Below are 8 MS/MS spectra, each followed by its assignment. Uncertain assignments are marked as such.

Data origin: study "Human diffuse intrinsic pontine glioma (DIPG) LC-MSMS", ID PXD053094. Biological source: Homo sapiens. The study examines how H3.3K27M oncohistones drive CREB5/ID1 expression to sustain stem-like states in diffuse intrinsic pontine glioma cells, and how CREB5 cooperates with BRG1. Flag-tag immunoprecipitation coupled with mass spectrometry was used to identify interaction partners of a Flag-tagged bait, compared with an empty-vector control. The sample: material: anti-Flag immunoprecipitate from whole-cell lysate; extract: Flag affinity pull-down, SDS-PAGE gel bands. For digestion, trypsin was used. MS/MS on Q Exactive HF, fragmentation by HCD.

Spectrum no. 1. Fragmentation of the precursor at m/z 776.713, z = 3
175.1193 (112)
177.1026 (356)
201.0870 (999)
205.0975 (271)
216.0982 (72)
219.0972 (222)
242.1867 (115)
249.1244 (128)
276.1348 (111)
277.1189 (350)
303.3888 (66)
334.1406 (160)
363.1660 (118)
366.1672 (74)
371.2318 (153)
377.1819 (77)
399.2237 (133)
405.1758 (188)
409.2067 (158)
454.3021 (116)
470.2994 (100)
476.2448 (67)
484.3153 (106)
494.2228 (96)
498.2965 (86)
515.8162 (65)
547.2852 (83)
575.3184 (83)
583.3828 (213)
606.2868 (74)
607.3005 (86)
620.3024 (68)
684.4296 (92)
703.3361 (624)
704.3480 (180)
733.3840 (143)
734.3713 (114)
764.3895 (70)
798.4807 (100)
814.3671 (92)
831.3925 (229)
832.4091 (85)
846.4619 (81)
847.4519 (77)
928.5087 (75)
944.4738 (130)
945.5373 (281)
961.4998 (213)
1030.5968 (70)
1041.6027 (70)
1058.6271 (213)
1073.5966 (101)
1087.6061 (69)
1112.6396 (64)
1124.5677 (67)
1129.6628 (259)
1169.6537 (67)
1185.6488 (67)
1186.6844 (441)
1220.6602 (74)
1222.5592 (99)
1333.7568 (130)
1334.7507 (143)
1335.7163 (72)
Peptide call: EMPPVDPNILDYIQPSTQDR
Confidence: 90%
Fragment ions:
175.1193 (112) <y1>
177.1026 (356) <n/a>
201.0870 (999) <n/a>
205.0975 (271) <n/a>
216.0982 (72) <n/a>
219.0972 (222) <n/a>
242.1867 (115) <n/a>
249.1244 (128) <n/a>
276.1348 (111) <n/a>
277.1189 (350) <n/a>
303.3888 (66) <n/a>
334.1406 (160) <n/a>
363.1660 (118) <n/a>
366.1672 (74) <n/a>
371.2318 (153) <n/a>
377.1819 (77) <n/a>
399.2237 (133) <n/a>
405.1758 (188) <n/a>
409.2067 (158) <n/a>
454.3021 (116) <n/a>
470.2994 (100) <n/a>
476.2448 (67) <n/a>
484.3153 (106) <n/a>
494.2228 (96) <n/a>
498.2965 (86) <n/a>
515.8162 (65) <n/a>
547.2852 (83) <n/a>
575.3184 (83) <n/a>
583.3828 (213) <n/a>
606.2868 (74) <y5>
607.3005 (86) <n/a>
620.3024 (68) <n/a>
684.4296 (92) <n/a>
703.3361 (624) <y6>
704.3480 (180) <n/a>
733.3840 (143) <n/a>
734.3713 (114) <n/a>
764.3895 (70) <n/a>
798.4807 (100) <n/a>
814.3671 (92) <y7-NH3>
831.3925 (229) <y7>
832.4091 (85) <n/a>
846.4619 (81) <n/a>
847.4519 (77) <n/a>
928.5087 (75) <n/a>
944.4738 (130) <y8>
945.5373 (281) <n/a>
961.4998 (213) <n/a>
1030.5968 (70) <n/a>
1041.6027 (70) <n/a>
1058.6271 (213) <n/a>
1073.5966 (101) <n/a>
1087.6061 (69) <n/a>
1112.6396 (64) <n/a>
1124.5677 (67) <n/a>
1129.6628 (259) <n/a>
1169.6537 (67) <n/a>
1185.6488 (67) <n/a>
1186.6844 (441) <n/a>
1220.6602 (74) <n/a>
1222.5592 (99) <y10>
1333.7568 (130) <n/a>
1334.7507 (143) <n/a>
1335.7163 (72) <n/a>

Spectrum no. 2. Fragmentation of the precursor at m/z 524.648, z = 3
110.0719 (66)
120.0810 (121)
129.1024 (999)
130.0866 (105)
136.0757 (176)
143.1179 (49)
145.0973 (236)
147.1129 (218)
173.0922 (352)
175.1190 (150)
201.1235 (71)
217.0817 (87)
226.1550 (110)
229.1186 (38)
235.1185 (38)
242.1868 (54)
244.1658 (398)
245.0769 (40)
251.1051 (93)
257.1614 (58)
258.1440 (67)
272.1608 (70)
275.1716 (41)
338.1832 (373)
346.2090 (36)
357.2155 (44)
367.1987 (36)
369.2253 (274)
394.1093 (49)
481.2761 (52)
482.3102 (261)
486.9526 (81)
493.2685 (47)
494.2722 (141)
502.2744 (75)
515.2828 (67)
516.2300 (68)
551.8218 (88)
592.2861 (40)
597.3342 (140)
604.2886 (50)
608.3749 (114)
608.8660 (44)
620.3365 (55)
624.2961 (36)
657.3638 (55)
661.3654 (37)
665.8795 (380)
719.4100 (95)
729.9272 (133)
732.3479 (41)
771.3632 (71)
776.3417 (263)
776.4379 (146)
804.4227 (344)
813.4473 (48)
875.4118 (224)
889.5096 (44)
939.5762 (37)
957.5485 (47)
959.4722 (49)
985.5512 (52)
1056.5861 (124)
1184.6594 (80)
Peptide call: LKDLYIRPNIAQK
Confidence: 99%
Fragment ions:
110.0719 (66) <n/a>
120.0810 (121) <n/a>
129.1024 (999) <y1-H2O>
130.0866 (105) <y1-NH3>
136.0757 (176) <Y immonium>
143.1179 (49) <n/a>
145.0973 (236) <n/a>
147.1129 (218) <y1>
173.0922 (352) <n/a>
175.1190 (150) <n/a>
201.1235 (71) <n/a>
217.0817 (87) <n/a>
226.1550 (110) <n/a>
229.1186 (38) <n/a>
235.1185 (38) <n/a>
242.1868 (54) <b2>
244.1658 (398) <n/a>
245.0769 (40) <n/a>
251.1051 (93) <n/a>
257.1614 (58) <y2-H2O>
258.1440 (67) <y2-NH3>
272.1608 (70) <n/a>
275.1716 (41) <y2>
338.1832 (373) <n/a>
346.2090 (36) <y3>
357.2155 (44) <b3>
367.1987 (36) <n/a>
369.2253 (274) <n/a>
394.1093 (49) <n/a>
481.2761 (52) <n/a>
482.3102 (261) <n/a>
486.9526 (81) <y12 3+>
493.2685 (47) <n/a>
494.2722 (141) <n/a>
502.2744 (75) <n/a>
515.2828 (67) <n/a>
516.2300 (68) <n/a>
551.8218 (88) <y9 2+>
592.2861 (40) <n/a>
597.3342 (140) <n/a>
604.2886 (50) <n/a>
608.3749 (114) <n/a>
608.8660 (44) <n/a>
620.3365 (55) <n/a>
624.2961 (36) <n/a>
657.3638 (55) <y11-NH3 2+>
661.3654 (37) <n/a>
665.8795 (380) <y11 2+>
719.4100 (95) <n/a>
729.9272 (133) <y12 2+>
732.3479 (41) <n/a>
771.3632 (71) <n/a>
776.3417 (263) <n/a>
776.4379 (146) <n/a>
804.4227 (344) <n/a>
813.4473 (48) <n/a>
875.4118 (224) <n/a>
889.5096 (44) <n/a>
939.5762 (37) <y8>
957.5485 (47) <n/a>
959.4722 (49) <n/a>
985.5512 (52) <n/a>
1056.5861 (124) <n/a>
1184.6594 (80) <n/a>

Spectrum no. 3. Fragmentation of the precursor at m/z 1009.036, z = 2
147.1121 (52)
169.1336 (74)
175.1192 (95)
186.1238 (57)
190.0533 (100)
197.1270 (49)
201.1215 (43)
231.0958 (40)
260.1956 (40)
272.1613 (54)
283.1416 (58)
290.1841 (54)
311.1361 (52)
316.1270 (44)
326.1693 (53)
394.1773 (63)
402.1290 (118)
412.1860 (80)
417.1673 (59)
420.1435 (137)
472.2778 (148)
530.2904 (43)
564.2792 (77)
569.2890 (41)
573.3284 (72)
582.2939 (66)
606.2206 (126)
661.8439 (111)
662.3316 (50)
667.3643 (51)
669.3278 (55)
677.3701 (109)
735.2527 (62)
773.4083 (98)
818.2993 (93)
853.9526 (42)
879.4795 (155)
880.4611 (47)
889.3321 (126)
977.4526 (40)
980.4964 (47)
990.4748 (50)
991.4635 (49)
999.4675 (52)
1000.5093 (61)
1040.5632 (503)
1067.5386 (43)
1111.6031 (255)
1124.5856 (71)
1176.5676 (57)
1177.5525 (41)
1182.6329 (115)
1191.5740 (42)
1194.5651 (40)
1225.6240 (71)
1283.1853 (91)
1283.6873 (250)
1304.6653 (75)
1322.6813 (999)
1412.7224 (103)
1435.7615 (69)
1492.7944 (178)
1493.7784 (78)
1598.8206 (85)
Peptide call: YFTLGLPTGSTPLGC(+71.04)YKK
Confidence: 99%
Fragment ions:
147.1121 (52) <y1>
169.1336 (74) <n/a>
175.1192 (95) <n/a>
186.1238 (57) <n/a>
190.0533 (100) <n/a>
197.1270 (49) <n/a>
201.1215 (43) <n/a>
231.0958 (40) <n/a>
260.1956 (40) <n/a>
272.1613 (54) <internal TLG>
283.1416 (58) <a2>
290.1841 (54) <n/a>
311.1361 (52) <b2>
316.1270 (44) <n/a>
326.1693 (53) <n/a>
394.1773 (63) <b3-H2O>
402.1290 (118) <n/a>
412.1860 (80) <b3>
417.1673 (59) <n/a>
420.1435 (137) <n/a>
472.2778 (148) <n/a>
530.2904 (43) <n/a>
564.2792 (77) <b5-H2O>
569.2890 (41) <n/a>
573.3284 (72) <n/a>
582.2939 (66) <b5>
606.2206 (126) <n/a>
661.8439 (111) <y12 2+>
662.3316 (50) <n/a>
667.3643 (51) <n/a>
669.3278 (55) <y5>
677.3701 (109) <b6-H2O>
735.2527 (62) <n/a>
773.4083 (98) <n/a>
818.2993 (93) <n/a>
853.9526 (42) <y16 2+>
879.4795 (155) <y7>
880.4611 (47) <n/a>
889.3321 (126) <n/a>
977.4526 (40) <n/a>
980.4964 (47) <n/a>
990.4748 (50) <n/a>
991.4635 (49) <n/a>
999.4675 (52) <n/a>
1000.5093 (61) <prec-NH3 2+>
1040.5632 (503) <n/a>
1067.5386 (43) <y9>
1111.6031 (255) <n/a>
1124.5856 (71) <y10>
1176.5676 (57) <n/a>
1177.5525 (41) <n/a>
1182.6329 (115) <n/a>
1191.5740 (42) <n/a>
1194.5651 (40) <n/a>
1225.6240 (71) <y11>
1283.1853 (91) <n/a>
1283.6873 (250) <n/a>
1304.6653 (75) <y12-H2O>
1322.6813 (999) <y12>
1412.7224 (103) <n/a>
1435.7615 (69) <y13>
1492.7944 (178) <y14>
1493.7784 (78) <n/a>
1598.8206 (85) <n/a>

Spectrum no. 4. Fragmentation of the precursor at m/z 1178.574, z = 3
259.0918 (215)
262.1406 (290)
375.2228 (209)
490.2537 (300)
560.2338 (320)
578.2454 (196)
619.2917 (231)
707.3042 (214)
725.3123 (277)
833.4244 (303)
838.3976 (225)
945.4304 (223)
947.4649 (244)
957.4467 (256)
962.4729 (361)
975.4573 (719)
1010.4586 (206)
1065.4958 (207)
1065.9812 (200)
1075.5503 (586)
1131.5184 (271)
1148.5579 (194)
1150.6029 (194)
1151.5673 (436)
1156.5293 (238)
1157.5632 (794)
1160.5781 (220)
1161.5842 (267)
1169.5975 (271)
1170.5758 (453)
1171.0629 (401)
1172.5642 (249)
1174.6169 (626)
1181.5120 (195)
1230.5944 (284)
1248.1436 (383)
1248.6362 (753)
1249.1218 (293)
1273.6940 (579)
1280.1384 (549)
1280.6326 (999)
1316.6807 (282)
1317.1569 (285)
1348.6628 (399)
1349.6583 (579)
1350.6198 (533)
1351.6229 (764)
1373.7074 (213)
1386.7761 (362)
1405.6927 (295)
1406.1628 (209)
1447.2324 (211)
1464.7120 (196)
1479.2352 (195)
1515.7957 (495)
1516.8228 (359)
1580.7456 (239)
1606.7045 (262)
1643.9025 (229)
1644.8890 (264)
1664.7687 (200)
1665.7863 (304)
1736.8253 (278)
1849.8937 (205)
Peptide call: EEFTAFLHPEEFEHM(+15.99)KEIVVLETLEDIDK
Confidence: 99%
Fragment ions:
259.0918 (215) <b2>
262.1406 (290) <y2>
375.2228 (209) <y3>
490.2537 (300) <y4>
560.2338 (320) <b5-H2O>
578.2454 (196) <b5>
619.2917 (231) <y5>
707.3042 (214) <b6-H2O>
725.3123 (277) <b6>
833.4244 (303) <y7>
838.3976 (225) <b7>
945.4304 (223) <y8-NH3>
947.4649 (244) <a8>
957.4467 (256) <b8-H2O>
962.4729 (361) <y8>
975.4573 (719) <b8>
1010.4586 (206) <n/a>
1065.4958 (207) <n/a>
1065.9812 (200) <n/a>
1075.5503 (586) <y9>
1131.5184 (271) <n/a>
1148.5579 (194) <n/a>
1150.6029 (194) <n/a>
1151.5673 (436) <n/a>
1156.5293 (238) <n/a>
1157.5632 (794) <n/a>
1160.5781 (220) <n/a>
1161.5842 (267) <n/a>
1169.5975 (271) <n/a>
1170.5758 (453) <n/a>
1171.0629 (401) <n/a>
1172.5642 (249) <prec-H2O 3+>
1174.6169 (626) <y10>
1181.5120 (195) <n/a>
1230.5944 (284) <n/a>
1248.1436 (383) <n/a>
1248.6362 (753) <n/a>
1249.1218 (293) <n/a>
1273.6940 (579) <y11>
1280.1384 (549) <y21 2+>
1280.6326 (999) <y21 2+ M+1>
1316.6807 (282) <n/a>
1317.1569 (285) <n/a>
1348.6628 (399) <y22 2+>
1349.6583 (579) <n/a>
1350.6198 (533) <n/a>
1351.6229 (764) <n/a>
1373.7074 (213) <n/a>
1386.7761 (362) <y12>
1405.6927 (295) <n/a>
1406.1628 (209) <n/a>
1447.2324 (211) <n/a>
1464.7120 (196) <n/a>
1479.2352 (195) <n/a>
1515.7957 (495) <y13>
1516.8228 (359) <n/a>
1580.7456 (239) <n/a>
1606.7045 (262) <b13>
1643.9025 (229) <y14>
1644.8890 (264) <n/a>
1664.7687 (200) <n/a>
1665.7863 (304) <n/a>
1736.8253 (278) <n/a>
1849.8937 (205) <n/a>

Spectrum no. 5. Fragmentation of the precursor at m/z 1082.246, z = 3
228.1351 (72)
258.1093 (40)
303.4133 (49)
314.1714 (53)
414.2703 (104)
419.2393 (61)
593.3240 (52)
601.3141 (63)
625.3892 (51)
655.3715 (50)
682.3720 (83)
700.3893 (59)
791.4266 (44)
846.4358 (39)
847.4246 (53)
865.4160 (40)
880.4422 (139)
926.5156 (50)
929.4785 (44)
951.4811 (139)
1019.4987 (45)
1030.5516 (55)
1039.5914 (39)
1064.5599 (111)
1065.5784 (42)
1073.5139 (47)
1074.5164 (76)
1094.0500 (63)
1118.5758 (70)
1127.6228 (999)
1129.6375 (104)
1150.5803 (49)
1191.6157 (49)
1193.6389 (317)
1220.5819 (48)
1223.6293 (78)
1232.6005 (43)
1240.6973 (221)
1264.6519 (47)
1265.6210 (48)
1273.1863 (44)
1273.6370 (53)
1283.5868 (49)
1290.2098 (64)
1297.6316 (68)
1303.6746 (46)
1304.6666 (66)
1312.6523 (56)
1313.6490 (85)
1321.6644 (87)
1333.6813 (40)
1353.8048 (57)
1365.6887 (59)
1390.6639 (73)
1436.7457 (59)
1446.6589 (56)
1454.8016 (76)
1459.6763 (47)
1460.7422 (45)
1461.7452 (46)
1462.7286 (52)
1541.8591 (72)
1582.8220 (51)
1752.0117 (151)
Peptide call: VVATESLVFLAEQFEFLQPHLDAVM(+15.99)PAVK
Confidence: 90%
Fragment ions:
228.1351 (72) <n/a>
258.1093 (40) <n/a>
303.4133 (49) <n/a>
314.1714 (53) <internal LAE>
414.2703 (104) <y4>
419.2393 (61) <n/a>
593.3240 (52) <n/a>
601.3141 (63) <n/a>
625.3892 (51) <n/a>
655.3715 (50) <n/a>
682.3720 (83) <b7-H2O>
700.3893 (59) <b7>
791.4266 (44) <y14 2+>
846.4358 (39) <y8>
847.4246 (53) <y15-NH3 2+>
865.4160 (40) <n/a>
880.4422 (139) <n/a>
926.5156 (50) <n/a>
929.4785 (44) <y16 2+>
951.4811 (139) <n/a>
1019.4987 (45) <n/a>
1030.5516 (55) <n/a>
1039.5914 (39) <n/a>
1064.5599 (111) <n/a>
1065.5784 (42) <n/a>
1073.5139 (47) <n/a>
1074.5164 (76) <n/a>
1094.0500 (63) <n/a>
1118.5758 (70) <n/a>
1127.6228 (999) <n/a>
1129.6375 (104) <y11-CH4SO>
1150.5803 (49) <n/a>
1191.6157 (49) <b21-NH3 2+>
1193.6389 (317) <y11>
1220.5819 (48) <n/a>
1223.6293 (78) <y21 2+>
1232.6005 (43) <n/a>
1240.6973 (221) <n/a>
1264.6519 (47) <y22-NH3 2+>
1265.6210 (48) <n/a>
1273.1863 (44) <n/a>
1273.6370 (53) <n/a>
1283.5868 (49) <n/a>
1290.2098 (64) <n/a>
1297.6316 (68) <n/a>
1303.6746 (46) <y12-H2O>
1304.6666 (66) <y12-NH3>
1312.6523 (56) <n/a>
1313.6490 (85) <n/a>
1321.6644 (87) <n/a>
1333.6813 (40) <b24-H2O 2+>
1353.8048 (57) <n/a>
1365.6887 (59) <n/a>
1390.6639 (73) <n/a>
1436.7457 (59) <n/a>
1446.6589 (56) <n/a>
1454.8016 (76) <n/a>
1459.6763 (47) <n/a>
1460.7422 (45) <n/a>
1461.7452 (46) <n/a>
1462.7286 (52) <n/a>
1541.8591 (72) <n/a>
1582.8220 (51) <n/a>
1752.0117 (151) <n/a>

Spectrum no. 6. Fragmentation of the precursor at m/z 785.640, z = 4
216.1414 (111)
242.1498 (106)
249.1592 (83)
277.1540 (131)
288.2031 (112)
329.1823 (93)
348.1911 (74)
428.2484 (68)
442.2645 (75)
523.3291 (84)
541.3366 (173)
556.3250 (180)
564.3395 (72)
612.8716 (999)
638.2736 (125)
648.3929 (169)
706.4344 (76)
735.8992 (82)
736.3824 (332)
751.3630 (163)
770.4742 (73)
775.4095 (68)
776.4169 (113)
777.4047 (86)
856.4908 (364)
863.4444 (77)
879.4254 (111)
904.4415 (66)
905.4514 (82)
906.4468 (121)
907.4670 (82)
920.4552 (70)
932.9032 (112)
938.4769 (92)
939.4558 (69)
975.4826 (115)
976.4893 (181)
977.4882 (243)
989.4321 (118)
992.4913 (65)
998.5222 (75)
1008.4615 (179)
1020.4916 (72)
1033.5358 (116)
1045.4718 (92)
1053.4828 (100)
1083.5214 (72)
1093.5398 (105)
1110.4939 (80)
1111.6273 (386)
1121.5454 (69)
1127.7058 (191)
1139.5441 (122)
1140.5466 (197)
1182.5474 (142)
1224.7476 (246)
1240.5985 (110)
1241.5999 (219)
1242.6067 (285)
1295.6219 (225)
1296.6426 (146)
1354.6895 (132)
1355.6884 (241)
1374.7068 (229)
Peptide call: ASSPVPATPILQLEEC(+71.04)C(+71.04)THNNSATLSWK
Confidence: 60%
Fragment ions:
216.1414 (111) <n/a>
242.1498 (106) <n/a>
249.1592 (83) <n/a>
277.1540 (131) <n/a>
288.2031 (112) <n/a>
329.1823 (93) <n/a>
348.1911 (74) <n/a>
428.2484 (68) <n/a>
442.2645 (75) <n/a>
523.3291 (84) <n/a>
541.3366 (173) <n/a>
556.3250 (180) <n/a>
564.3395 (72) <n/a>
612.8716 (999) <n/a>
638.2736 (125) <n/a>
648.3929 (169) <n/a>
706.4344 (76) <n/a>
735.8992 (82) <n/a>
736.3824 (332) <n/a>
751.3630 (163) <n/a>
770.4742 (73) <n/a>
775.4095 (68) <y7-NH3>
776.4169 (113) <n/a>
777.4047 (86) <n/a>
856.4908 (364) <n/a>
863.4444 (77) <n/a>
879.4254 (111) <n/a>
904.4415 (66) <n/a>
905.4514 (82) <n/a>
906.4468 (121) <n/a>
907.4670 (82) <n/a>
920.4552 (70) <n/a>
932.9032 (112) <y15 2+>
938.4769 (92) <n/a>
939.4558 (69) <n/a>
975.4826 (115) <n/a>
976.4893 (181) <n/a>
977.4882 (243) <n/a>
989.4321 (118) <y16 2+>
992.4913 (65) <n/a>
998.5222 (75) <n/a>
1008.4615 (179) <n/a>
1020.4916 (72) <y9>
1033.5358 (116) <n/a>
1045.4718 (92) <n/a>
1053.4828 (100) <y17 2+>
1083.5214 (72) <n/a>
1093.5398 (105) <n/a>
1110.4939 (80) <n/a>
1111.6273 (386) <n/a>
1121.5454 (69) <n/a>
1127.7058 (191) <n/a>
1139.5441 (122) <y10-H2O>
1140.5466 (197) <y10-NH3>
1182.5474 (142) <n/a>
1224.7476 (246) <n/a>
1240.5985 (110) <y11-H2O>
1241.5999 (219) <y11-NH3>
1242.6067 (285) <y11-NH3 M+1>
1295.6219 (225) <b24-NH3 2+>
1296.6426 (146) <n/a>
1354.6895 (132) <n/a>
1355.6884 (241) <n/a>
1374.7068 (229) <n/a>

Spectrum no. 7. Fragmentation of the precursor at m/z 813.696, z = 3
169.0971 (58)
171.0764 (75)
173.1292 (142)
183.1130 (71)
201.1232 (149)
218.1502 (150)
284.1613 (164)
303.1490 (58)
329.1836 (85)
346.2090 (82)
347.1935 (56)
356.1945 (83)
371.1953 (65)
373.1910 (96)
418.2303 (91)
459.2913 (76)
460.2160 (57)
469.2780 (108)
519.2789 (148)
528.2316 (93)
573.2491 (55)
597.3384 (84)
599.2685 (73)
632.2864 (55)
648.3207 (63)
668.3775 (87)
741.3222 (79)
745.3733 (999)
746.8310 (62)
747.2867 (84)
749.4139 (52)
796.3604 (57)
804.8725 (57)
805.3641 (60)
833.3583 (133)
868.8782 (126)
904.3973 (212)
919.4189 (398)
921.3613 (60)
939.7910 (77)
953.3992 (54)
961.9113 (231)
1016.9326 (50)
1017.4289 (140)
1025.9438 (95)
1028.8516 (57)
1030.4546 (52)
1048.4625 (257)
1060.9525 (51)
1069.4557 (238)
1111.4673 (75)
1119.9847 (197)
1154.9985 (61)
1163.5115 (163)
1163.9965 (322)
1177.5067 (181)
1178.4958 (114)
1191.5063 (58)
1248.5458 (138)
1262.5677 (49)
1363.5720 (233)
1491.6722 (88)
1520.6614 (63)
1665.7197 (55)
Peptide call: LSTSQDAAC(+71.04)KDAEEC(+71.04)PETAEAK
Confidence: 99%
Fragment ions:
169.0971 (58) <n/a>
171.0764 (75) <n/a>
173.1292 (142) <a2>
183.1130 (71) <b2-H2O>
201.1232 (149) <b2>
218.1502 (150) <y2>
284.1613 (164) <b3-H2O>
303.1490 (58) <internal C(+71.04)K>
329.1836 (85) <y3-H2O>
346.2090 (82) <n/a>
347.1935 (56) <y3>
356.1945 (83) <n/a>
371.1953 (65) <b4-H2O>
373.1910 (96) <y7 2+>
418.2303 (91) <y4>
459.2913 (76) <n/a>
460.2160 (57) <y8 2+>
469.2780 (108) <n/a>
519.2789 (148) <y5>
528.2316 (93) <internal PETAE>
573.2491 (55) <n/a>
597.3384 (84) <n/a>
599.2685 (73) <internal PETAEA>
632.2864 (55) <b6>
648.3207 (63) <y6>
668.3775 (87) <n/a>
741.3222 (79) <n/a>
745.3733 (999) <y7>
746.8310 (62) <n/a>
747.2867 (84) <n/a>
749.4139 (52) <n/a>
796.3604 (57) <n/a>
804.8725 (57) <n/a>
805.3641 (60) <n/a>
833.3583 (133) <y14 2+>
868.8782 (126) <y15 2+>
904.3973 (212) <y16 2+>
919.4189 (398) <y8>
921.3613 (60) <n/a>
939.7910 (77) <n/a>
953.3992 (54) <y17-NH3 2+>
961.9113 (231) <y17 2+>
1016.9326 (50) <y18-H2O 2+>
1017.4289 (140) <y18-NH3 2+>
1025.9438 (95) <y18 2+>
1028.8516 (57) <n/a>
1030.4546 (52) <y9-H2O>
1048.4625 (257) <y9>
1060.9525 (51) <y19-NH3 2+>
1069.4557 (238) <y19 2+>
1111.4673 (75) <b20 2+>
1119.9847 (197) <y20 2+>
1154.9985 (61) <n/a>
1163.5115 (163) <n/a>
1163.9965 (322) <n/a>
1177.5067 (181) <y10>
1178.4958 (114) <n/a>
1191.5063 (58) <n/a>
1248.5458 (138) <y11>
1262.5677 (49) <b12>
1363.5720 (233) <y12>
1491.6722 (88) <y13>
1520.6614 (63) <b14>
1665.7197 (55) <y14>

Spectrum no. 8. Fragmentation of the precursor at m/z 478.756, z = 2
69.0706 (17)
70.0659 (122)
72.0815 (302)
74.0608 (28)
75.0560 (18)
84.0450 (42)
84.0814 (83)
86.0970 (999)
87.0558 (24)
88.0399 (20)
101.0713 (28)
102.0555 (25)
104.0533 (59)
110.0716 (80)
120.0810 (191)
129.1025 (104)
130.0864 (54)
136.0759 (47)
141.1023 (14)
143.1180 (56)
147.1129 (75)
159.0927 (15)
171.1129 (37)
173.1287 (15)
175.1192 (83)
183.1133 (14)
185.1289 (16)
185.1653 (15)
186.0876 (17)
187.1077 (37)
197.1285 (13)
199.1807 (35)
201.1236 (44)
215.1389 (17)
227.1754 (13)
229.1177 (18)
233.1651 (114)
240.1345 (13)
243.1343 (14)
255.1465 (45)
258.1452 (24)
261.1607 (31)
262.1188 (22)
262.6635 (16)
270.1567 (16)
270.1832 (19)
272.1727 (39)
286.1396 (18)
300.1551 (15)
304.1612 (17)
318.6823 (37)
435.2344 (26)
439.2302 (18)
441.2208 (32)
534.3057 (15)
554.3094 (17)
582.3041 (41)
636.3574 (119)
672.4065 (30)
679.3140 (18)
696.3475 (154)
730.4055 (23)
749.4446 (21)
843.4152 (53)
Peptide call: IFNFYPR
Confidence: 95%
Fragment ions:
69.0706 (17) <n/a>
70.0659 (122) <P immonium>
72.0815 (302) <n/a>
74.0608 (28) <n/a>
75.0560 (18) <n/a>
84.0450 (42) <n/a>
84.0814 (83) <n/a>
86.0970 (999) <L/I immonium>
87.0558 (24) <N immonium>
88.0399 (20) <n/a>
101.0713 (28) <n/a>
102.0555 (25) <n/a>
104.0533 (59) <n/a>
110.0716 (80) <n/a>
120.0810 (191) <F immonium>
129.1025 (104) <n/a>
130.0864 (54) <n/a>
136.0759 (47) <Y immonium>
141.1023 (14) <n/a>
143.1180 (56) <n/a>
147.1129 (75) <n/a>
159.0927 (15) <n/a>
171.1129 (37) <n/a>
173.1287 (15) <n/a>
175.1192 (83) <y1>
183.1133 (14) <n/a>
185.1289 (16) <n/a>
185.1653 (15) <n/a>
186.0876 (17) <n/a>
187.1077 (37) <n/a>
197.1285 (13) <n/a>
199.1807 (35) <n/a>
201.1236 (44) <n/a>
215.1389 (17) <n/a>
227.1754 (13) <n/a>
229.1177 (18) <n/a>
233.1651 (114) <a2>
240.1345 (13) <n/a>
243.1343 (14) <n/a>
255.1465 (45) <y2-NH3>
258.1452 (24) <n/a>
261.1607 (31) <b2>
262.1188 (22) <internal FN>
262.6635 (16) <n/a>
270.1567 (16) <n/a>
270.1832 (19) <n/a>
272.1727 (39) <y2>
286.1396 (18) <n/a>
300.1551 (15) <n/a>
304.1612 (17) <n/a>
318.6823 (37) <n/a>
435.2344 (26) <y3>
439.2302 (18) <n/a>
441.2208 (32) <n/a>
534.3057 (15) <n/a>
554.3094 (17) <n/a>
582.3041 (41) <y4>
636.3574 (119) <n/a>
672.4065 (30) <n/a>
679.3140 (18) <y5-NH3>
696.3475 (154) <y5>
730.4055 (23) <n/a>
749.4446 (21) <n/a>
843.4152 (53) <y6>